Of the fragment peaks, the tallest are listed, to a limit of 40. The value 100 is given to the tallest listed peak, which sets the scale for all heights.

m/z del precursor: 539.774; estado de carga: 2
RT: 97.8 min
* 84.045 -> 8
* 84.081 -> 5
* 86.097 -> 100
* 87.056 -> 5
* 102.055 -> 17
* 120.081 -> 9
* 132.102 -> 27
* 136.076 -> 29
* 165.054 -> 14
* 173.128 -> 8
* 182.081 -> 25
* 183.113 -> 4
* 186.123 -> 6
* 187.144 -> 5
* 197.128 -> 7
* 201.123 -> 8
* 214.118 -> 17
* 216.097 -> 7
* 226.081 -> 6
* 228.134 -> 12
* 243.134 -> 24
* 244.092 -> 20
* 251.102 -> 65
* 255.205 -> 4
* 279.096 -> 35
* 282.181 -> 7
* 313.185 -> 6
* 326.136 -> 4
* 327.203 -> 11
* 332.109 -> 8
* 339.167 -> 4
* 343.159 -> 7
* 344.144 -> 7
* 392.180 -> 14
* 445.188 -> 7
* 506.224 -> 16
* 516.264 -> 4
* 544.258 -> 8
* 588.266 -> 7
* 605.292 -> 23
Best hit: DYLNVVNEL
Match probability: 99%
Monoisotopic mass: 1077.5342 Da | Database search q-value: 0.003 | Protein match: Inositol hexakisphosphate and diphosphoinositol-pentakisphosphate kinase 2 (PPIP5K2, O43314) | Protein's organism: Homo sapiens | Neutral mass: 1077.533 Da
Fragment ions: y1 = 132.102, b2 = 279.096, b3 = 392.180, b4 = 506.224, b5 = 605.292, y2-H2O = 243.134, b5-NH3 = 588.266, a2 = 251.102, internal-NV-CO = 186.123, internal-NV = 214.118, internal-NE-CO = 216.097, internal-NE-H2O = 226.081, internal-LN = 228.134, internal-NE = 244.092, internal-NVV = 313.185, internal-LNV = 327.203, internal-VNE = 343.159, immonium E-H2O = 84.045, immonium L/I = 86.097, immonium N = 87.056, immonium E = 102.055, immonium Y = 136.076

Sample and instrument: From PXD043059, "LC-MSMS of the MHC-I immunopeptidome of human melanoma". Sample: Homo sapiens. Sample details: extract: MHC class I immunoprecipitated peptides. The analysis was done without digesting the sample with a protease. Measured on orbitrap.